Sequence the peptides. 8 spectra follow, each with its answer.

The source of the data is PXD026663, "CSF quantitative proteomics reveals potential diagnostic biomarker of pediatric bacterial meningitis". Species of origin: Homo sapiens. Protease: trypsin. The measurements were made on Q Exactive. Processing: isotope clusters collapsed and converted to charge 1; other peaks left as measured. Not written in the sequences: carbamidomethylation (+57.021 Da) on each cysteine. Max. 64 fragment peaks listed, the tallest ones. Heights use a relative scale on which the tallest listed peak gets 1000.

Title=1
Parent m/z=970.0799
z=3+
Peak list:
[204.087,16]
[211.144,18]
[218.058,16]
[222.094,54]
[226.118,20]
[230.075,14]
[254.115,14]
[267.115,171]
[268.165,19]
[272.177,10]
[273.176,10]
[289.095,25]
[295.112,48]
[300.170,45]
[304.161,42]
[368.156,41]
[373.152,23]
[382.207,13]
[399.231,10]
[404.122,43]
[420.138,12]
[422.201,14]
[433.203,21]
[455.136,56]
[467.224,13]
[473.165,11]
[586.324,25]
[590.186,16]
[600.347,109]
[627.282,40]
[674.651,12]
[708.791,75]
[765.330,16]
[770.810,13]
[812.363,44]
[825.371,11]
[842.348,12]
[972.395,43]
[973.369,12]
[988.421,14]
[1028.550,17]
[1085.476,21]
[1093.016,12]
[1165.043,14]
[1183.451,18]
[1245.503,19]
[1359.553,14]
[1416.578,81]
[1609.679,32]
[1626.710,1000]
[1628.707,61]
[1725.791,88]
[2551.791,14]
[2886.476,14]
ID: MYCGADGEWLVPIGNCLCNAGHEER
P(correct): 0.99
Ions assigned: int PI = 211.144, int CG = 218.058, a2 = 267.115, int PIG = 268.165, int WL-CO = 272.177, int CGA = 289.095, b2 = 295.112, int WL = 300.170, y2 = 304.161, int GEW = 373.152, int PIGN = 382.207, int CGAD = 404.122, y3 = 433.203, b3 = 455.136, y5 = 627.282, y12++ = 708.791, y13++ = 765.330, y7 = 812.363, y8 = 972.395, y9 = 1085.476, b10 = 1183.451, y10 = 1245.503, y11 = 1359.553, y12 = 1416.578, y14-NH3 = 1609.679, y14 = 1626.710, y15 = 1725.791

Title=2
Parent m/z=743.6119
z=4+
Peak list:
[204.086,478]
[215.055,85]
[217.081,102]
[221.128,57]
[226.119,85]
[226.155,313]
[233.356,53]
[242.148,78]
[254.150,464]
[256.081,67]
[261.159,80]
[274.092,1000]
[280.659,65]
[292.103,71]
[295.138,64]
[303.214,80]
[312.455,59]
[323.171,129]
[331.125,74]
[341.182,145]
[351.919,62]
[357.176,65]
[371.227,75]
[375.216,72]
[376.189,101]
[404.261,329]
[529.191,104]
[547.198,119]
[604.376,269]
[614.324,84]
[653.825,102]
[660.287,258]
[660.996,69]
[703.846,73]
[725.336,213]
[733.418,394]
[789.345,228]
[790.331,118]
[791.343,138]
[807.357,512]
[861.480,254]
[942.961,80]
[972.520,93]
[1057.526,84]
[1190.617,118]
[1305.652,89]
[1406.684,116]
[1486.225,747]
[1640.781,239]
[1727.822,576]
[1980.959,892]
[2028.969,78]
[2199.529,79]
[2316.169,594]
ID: LSENTDFLAPGVSSFTDSNQQESITKR
P(correct): 0.99
Ions assigned: int SE = 217.081, int APG = 226.119, int PGV = 254.150, int FL = 261.159, y2 = 303.214, int SEN = 331.125, int PGVS = 341.182, int DFL = 376.189, y3 = 404.261, y5 = 604.376, b6 = 660.287, y18+++ = 660.996, y12++ = 703.846, y6 = 733.418, b7-H2O = 789.345, b7-NH3 = 790.331, b7 = 807.357, y7 = 861.480, y8-NH3 = 972.520, y10 = 1190.617, y11 = 1305.652, y12 = 1406.684, precursor++ = 1486.225, y14 = 1640.781, y15 = 1727.822, y18 = 1980.959

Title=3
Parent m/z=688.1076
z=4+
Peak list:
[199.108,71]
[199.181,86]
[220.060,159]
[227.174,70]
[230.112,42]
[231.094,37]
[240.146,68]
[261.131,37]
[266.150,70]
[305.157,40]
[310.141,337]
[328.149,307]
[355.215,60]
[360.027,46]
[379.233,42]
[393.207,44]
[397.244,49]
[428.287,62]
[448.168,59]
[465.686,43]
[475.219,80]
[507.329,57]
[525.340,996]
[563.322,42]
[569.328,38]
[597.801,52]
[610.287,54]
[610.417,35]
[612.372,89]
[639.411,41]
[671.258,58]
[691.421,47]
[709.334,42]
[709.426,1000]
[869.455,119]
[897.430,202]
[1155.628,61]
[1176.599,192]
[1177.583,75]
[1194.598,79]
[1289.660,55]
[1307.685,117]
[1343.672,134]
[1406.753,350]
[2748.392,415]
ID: LLEPHCFPLSLVPTEFCPSPPALK
P(correct): 0.90
Ions assigned: int PT = 199.108, a2 = 199.181, b2 = 227.174, int PPA = 266.150, int PTE-H2O = 310.141, int PTE = 328.149, y7++ = 355.215, int PPAL = 379.233, int SLVP = 397.244, y4 = 428.287, int PTEF = 475.219, y5 = 525.340, int PSPPAL = 563.322, b10++ = 597.801, y6 = 612.372, y7-H2O = 691.421, y7 = 709.426, y8 = 869.455, b7 = 897.430, b10 = 1194.598, b11 = 1307.685, y12 = 1343.672, b12 = 1406.753

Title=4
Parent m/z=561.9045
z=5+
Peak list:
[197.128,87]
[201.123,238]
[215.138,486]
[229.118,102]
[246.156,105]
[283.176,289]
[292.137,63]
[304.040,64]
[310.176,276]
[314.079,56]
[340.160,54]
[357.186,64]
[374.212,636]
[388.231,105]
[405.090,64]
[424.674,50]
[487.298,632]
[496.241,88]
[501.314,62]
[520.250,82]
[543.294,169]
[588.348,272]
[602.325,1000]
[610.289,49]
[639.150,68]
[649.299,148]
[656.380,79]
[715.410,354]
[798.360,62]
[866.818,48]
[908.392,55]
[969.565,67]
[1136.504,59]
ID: ITPGKPYILTVPGHLDEMQLDIQAR
P(correct): 0.90
Ions assigned: b2-H2O = 197.128, int TV = 201.123, b2 = 215.138, int LD = 229.118, y2 = 246.156, int PGK = 283.176, y3-NH3 = 357.186, y3 = 374.212, y4 = 487.298, int PGHLD = 520.250, int PGKPY = 543.294, y5 = 602.325, int PGKPYI = 656.380, y6 = 715.410

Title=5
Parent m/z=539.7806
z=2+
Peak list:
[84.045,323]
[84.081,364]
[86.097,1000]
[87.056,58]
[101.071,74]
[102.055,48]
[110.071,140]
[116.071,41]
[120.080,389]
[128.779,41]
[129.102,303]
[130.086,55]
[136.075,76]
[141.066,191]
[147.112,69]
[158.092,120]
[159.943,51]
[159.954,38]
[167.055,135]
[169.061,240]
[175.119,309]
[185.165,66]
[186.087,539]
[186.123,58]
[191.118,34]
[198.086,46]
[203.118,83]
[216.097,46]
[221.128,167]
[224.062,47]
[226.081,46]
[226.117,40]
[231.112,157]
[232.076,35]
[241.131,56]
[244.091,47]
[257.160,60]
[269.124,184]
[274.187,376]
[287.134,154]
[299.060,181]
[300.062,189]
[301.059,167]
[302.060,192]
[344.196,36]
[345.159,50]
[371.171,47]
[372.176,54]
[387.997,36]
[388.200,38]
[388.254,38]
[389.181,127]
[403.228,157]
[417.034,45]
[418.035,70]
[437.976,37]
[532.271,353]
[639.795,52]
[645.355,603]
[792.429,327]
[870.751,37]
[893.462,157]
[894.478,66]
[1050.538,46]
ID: ANTFLEEVR
P(correct): 0.99
Ions assigned: imm(E-H2O) = 84.045, imm(L/I) = 86.097, imm(N) = 87.056, imm(E) = 102.055, imm(F) = 120.080, a2 = 158.092, b2-NH3 = 169.061, y1 = 175.119, b2 = 186.087, int NT-H2O = 198.086, int NT = 216.097, y2-NH3 = 257.160, b3-H2O = 269.124, y2 = 274.187, b3 = 287.134, int LEE = 372.176, y6-NH3++ = 388.200, y3 = 403.228, y4 = 532.271, y5 = 645.355, y6 = 792.429, y7 = 893.462

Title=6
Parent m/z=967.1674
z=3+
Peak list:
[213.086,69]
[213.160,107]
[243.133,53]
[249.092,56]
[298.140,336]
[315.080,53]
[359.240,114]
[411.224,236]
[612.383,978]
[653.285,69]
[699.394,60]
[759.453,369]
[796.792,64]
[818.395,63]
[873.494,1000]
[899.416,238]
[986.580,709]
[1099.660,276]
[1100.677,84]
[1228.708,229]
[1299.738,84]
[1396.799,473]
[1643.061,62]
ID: VLETQDLNGDGLM[+15.9949]TPAELINFPGVALR
P(correct): 0.90
Ions assigned: b2 = 213.160, int LE = 243.133, int M[+15.9949]T = 249.092, int PAE = 298.140, y3 = 359.240, int PAEL = 411.224, y6 = 612.383, y7 = 759.453, y8 = 873.494, y9 = 986.580, y10 = 1099.660, y11 = 1228.708, y12 = 1299.738, y13 = 1396.799

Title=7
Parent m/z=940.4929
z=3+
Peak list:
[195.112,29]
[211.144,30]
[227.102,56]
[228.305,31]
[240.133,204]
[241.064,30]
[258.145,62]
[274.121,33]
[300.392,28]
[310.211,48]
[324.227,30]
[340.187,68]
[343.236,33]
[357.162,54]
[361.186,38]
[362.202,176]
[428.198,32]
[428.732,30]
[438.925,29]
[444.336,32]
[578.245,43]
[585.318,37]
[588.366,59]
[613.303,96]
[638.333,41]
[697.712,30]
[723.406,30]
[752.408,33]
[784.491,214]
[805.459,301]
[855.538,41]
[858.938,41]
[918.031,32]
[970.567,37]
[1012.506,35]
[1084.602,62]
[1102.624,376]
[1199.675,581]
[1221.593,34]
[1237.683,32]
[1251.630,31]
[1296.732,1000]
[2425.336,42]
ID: WSPELPVCAPIICPPPSIPTFATLR
P(correct): 0.90
Ions assigned: int PP = 195.112, int LP = 211.144, int PE = 227.102, b2 = 274.121, int LPV = 310.211, int PII = 324.227, int PEL = 340.187, int PVC = 357.162, int PVCA = 428.198, b5 = 613.303, int PVCAPI = 638.333, y7 = 805.459, y10-H2O = 1084.602, y10 = 1102.624, y11 = 1199.675, y12 = 1296.732

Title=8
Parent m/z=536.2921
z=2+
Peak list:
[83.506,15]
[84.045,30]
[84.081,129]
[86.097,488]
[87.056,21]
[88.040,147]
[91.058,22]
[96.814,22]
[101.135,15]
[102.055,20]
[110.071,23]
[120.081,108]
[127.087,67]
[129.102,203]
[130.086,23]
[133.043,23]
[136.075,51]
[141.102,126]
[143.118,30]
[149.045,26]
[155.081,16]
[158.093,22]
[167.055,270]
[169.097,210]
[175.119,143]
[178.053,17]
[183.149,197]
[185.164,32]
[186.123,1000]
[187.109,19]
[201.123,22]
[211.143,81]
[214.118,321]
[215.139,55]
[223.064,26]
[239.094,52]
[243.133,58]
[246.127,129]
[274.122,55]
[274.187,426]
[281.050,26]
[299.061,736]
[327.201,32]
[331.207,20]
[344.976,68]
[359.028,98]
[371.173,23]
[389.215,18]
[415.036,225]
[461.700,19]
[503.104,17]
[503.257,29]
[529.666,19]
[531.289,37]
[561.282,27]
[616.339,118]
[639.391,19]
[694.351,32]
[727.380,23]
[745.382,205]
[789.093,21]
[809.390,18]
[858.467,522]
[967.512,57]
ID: NVLELNDVR
P(correct): 0.99
Ions assigned: imm(E-H2O) = 84.045, imm(L/I) = 86.097, a1 = 87.056, imm(D) = 88.040, imm(E) = 102.055, y1-NH3 = 158.093, y1 = 175.119, a2 = 186.123, b2 = 214.118, int LE-CO = 215.139, int LE = 243.133, y2 = 274.187, b3 = 327.201, y3 = 389.215, y4 = 503.257, y5 = 616.339, y6 = 745.382, y7 = 858.467